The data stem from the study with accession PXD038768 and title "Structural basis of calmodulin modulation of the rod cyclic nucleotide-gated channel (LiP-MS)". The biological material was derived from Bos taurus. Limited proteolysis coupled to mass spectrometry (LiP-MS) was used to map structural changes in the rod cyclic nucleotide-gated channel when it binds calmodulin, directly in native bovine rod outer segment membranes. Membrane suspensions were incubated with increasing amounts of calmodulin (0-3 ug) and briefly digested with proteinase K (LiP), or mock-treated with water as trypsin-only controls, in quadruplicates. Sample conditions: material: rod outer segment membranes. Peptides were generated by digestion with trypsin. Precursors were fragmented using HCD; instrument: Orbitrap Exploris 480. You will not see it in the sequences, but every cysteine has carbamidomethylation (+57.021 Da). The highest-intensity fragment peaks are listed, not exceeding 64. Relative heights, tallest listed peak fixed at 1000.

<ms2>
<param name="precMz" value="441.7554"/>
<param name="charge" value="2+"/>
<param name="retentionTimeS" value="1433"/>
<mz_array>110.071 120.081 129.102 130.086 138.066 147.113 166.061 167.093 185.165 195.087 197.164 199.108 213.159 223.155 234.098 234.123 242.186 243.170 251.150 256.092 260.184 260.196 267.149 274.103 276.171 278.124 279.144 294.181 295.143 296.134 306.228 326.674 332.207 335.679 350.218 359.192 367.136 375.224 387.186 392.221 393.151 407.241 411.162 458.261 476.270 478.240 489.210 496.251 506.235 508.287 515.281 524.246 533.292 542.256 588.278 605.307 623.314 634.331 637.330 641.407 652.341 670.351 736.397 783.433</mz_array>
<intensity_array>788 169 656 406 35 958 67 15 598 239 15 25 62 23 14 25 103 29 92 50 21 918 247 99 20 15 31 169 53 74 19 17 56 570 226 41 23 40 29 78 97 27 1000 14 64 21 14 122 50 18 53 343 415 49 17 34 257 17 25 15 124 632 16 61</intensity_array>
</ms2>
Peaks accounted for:
411.162 → int HGTD
147.113 → y1
260.196 → y2
110.071 → H immonium
129.102 → y1-H2O
670.351 → y6
185.165 → a2
335.679 → y6²⁺
533.292 → y5
130.086 → y1-NH3
623.314 → b6
267.149 → y5²⁺
195.087 → int HG
350.218 → b3
652.341 → y6-H2O
242.186 → y2-H2O
274.103 → int GTD
251.150 → int IH
392.221 → y7²⁺
296.134 → int HGT
476.270 → y4
213.159 → b2
783.433 → y7
332.207 → b3-H2O
515.281 → y5-H2O
256.092 → int GTD-H2O
375.224 → y3
605.307 → b6-H2O
387.186 → int GTDL
243.170 → y2-NH3
407.241 → b4
223.155 → int IH-CO
508.287 → b5
326.674 → y6-H2O²⁺
736.397 → b7
167.093 → int HG-CO
278.124 → int HGT-H2O
458.261 → y4-H2O
Shortlist:
#1 VIHGTDLK 99%
Precursor error: -0.9 ppm | Matched intensity: 86% | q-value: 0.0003 | From protein: Sodium/potassium-transporting ATPase subunit alpha (ATP1A3, F1MR06) | Observed mass: 881.496 Da | Termini: one end was not made by the enzyme